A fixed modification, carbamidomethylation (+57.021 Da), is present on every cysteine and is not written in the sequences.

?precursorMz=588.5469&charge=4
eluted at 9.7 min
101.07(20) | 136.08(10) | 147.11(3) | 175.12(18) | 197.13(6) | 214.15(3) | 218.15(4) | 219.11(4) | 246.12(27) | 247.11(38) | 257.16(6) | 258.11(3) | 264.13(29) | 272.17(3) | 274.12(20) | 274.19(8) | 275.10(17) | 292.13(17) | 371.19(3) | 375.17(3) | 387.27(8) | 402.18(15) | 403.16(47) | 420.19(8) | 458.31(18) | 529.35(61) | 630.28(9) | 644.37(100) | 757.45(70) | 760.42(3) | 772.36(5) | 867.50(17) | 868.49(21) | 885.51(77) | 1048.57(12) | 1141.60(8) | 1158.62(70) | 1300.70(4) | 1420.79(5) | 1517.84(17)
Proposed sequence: SGESAGDMVPSIHRPLEQLEAK
Conf.: weak
Explained peaks: 147.11 y(1), 218.15 y(2), 1420.79 y(12), 1517.84 y(13), 101.07 immonium Q

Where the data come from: The sample was digested using trypsin. Spectra were acquired on Orbitrap Fusion Lumos.